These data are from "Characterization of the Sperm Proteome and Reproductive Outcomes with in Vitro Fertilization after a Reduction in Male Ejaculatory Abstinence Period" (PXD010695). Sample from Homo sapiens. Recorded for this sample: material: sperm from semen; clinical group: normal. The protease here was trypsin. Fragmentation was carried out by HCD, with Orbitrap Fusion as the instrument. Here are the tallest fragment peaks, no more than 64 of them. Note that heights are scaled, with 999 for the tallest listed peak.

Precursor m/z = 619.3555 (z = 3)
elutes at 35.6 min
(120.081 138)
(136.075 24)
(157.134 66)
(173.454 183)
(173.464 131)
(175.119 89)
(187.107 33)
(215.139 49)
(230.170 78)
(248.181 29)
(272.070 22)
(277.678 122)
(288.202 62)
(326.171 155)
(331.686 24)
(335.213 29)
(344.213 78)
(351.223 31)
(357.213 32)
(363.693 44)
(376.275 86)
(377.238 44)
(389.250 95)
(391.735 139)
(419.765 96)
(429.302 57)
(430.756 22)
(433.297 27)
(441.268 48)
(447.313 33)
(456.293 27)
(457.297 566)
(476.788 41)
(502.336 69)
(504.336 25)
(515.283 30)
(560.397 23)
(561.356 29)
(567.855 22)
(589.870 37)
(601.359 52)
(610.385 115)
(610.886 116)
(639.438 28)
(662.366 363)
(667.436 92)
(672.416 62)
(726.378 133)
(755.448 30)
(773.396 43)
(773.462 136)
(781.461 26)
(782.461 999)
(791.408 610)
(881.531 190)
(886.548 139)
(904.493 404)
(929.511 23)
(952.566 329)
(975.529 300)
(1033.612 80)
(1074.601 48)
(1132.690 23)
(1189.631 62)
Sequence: [+229.1629]-NLPLDVAIEC[+57.0215]LTLR
Match confidence: 0.99
Could also be: none in contention
Modifications: a TMT 6/10/11-plex tag on the N-terminus and carbamidomethylation on C10; Formula: C79[13C]4H143N20[15N]O24S; Theoretical neutral mass: 1855.0440 Da; Matched intensity: 65%; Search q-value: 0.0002; Organism: Homo sapiens; Measured neutral mass: 1855.045 Da; Order not shown by the fragments: P3-L4
Peak identities: 175.119: y1+, 288.202: y2+, 389.250: y3+, 502.336: y4+, 662.366: y5+, 331.686: y5++, 791.408: y6+, 904.493: y7+, 975.529: y8+, 1074.601: y9+, 1189.631: y10+, 344.213: b1+, 457.297: b2+, 667.436: b4+, 782.461: b5+, 881.531: b6+, 952.566: b7+, 773.396: y6-H2O+, 429.302: a2+, 639.438: a4+, 215.139: internal-LT, 326.171: internal-PLD, 230.170: tag ion